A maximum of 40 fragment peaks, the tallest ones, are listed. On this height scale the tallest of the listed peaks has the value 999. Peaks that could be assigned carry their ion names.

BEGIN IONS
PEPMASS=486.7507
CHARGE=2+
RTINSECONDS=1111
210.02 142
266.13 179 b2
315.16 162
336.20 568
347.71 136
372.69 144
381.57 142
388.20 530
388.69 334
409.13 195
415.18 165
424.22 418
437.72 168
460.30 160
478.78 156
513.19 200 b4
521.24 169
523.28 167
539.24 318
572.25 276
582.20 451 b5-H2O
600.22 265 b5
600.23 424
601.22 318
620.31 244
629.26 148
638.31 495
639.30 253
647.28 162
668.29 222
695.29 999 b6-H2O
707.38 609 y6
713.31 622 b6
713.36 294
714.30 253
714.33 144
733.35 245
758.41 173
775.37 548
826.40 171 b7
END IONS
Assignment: H[+57.0215]AC[+57.0215]SSIIK (confidence 0.35); else [+57.0215]-HAC[+57.0215]SSIIK (confidence 0.30); else anything else (confidence 0.35)
The doubt is over which residue is modified.
Precursor neutral mass: 971.487 Da

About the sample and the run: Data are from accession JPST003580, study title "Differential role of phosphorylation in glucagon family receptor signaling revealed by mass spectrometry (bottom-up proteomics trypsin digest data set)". Species of origin: Homo sapiens. Sample details: strain: FreeStyle 293-F; material: cells; treatment: GIP (1-42); dose: 1 µM; time: 10 min. The peptides result from digestion with trypsin.